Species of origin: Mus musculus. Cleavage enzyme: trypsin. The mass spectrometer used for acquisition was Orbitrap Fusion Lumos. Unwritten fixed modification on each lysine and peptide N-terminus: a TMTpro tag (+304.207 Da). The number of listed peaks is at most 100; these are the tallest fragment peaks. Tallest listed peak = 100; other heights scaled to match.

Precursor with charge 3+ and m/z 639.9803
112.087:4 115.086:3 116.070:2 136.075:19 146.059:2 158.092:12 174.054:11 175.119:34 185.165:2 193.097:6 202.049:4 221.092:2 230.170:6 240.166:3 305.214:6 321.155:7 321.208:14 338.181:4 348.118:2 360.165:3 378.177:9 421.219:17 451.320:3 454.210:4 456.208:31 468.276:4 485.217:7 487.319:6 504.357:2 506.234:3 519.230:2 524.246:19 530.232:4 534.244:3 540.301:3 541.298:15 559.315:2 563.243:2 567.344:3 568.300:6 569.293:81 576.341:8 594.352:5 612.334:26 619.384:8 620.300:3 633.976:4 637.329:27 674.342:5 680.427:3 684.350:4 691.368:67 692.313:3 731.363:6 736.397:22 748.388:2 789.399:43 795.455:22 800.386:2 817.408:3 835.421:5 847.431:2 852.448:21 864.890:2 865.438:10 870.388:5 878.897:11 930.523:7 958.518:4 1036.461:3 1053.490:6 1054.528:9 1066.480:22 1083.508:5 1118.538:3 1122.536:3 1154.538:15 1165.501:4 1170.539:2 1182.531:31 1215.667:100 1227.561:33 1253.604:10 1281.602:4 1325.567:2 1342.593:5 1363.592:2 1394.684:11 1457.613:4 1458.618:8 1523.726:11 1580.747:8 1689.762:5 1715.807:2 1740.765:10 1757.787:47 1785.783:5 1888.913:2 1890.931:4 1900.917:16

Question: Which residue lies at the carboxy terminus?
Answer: The residue is arginine (R).

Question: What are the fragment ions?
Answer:
* 112.087 = Imm-R-17
* 136.075 = Imm-Y
* 158.092 = y(1)-17
* 175.119 = y(1)
* 305.214 = cleaved tag
* 321.155 = y(2)-17
* 338.181 = y(2)
* 378.177 = y(3)-17
* 506.234 = y(4)-18
* 524.246 = y(4)
* 559.315 = b(2)-17
* 576.341 = b(2)
* 620.300 = y(5)-17
* 633.976 = prec-18^3
* 637.329 = y(5)
* 674.342 = b(3)-17
* 691.368 = b(3)
* 731.363 = b(4)-17
* 736.397 = y(6)
* 748.388 = b(4)
* 817.408 = b(5)-18
* 835.421 = b(5)
* 847.431 = y(7)-18
* 865.438 = y(7)
* 1036.461 = b(6)-17
* 1053.490 = b(6)
* 1066.480 = y(8)-17
* 1083.508 = y(8)
* 1154.538 = a(7)
* 1165.501 = b(7)-17
* 1170.539 = y(9)
* 1182.531 = b(7)
* 1227.561 = y(10)
* 1253.604 = a(8)
* 1281.602 = b(8)
* 1325.567 = y(11)-17
* 1342.593 = y(11)
* 1394.684 = b(9)
* 1457.613 = y(12)
* 1523.726 = b(10)
* 1580.747 = b(11)

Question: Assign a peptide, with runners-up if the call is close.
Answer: RDDGSW[Dioxidation]EVIEGYR
Match confidence: highly likely, 90%

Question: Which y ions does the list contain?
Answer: y1, y2, y4, y5, y6, y7, y8, y9, y10, y11 and y12.

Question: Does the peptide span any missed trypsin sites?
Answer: Yes: after R1 (1 in all).

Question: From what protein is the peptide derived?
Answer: Glutamate dehydrogenase 1, mitochondrial (Glud1, P26443), residues 124 to 136.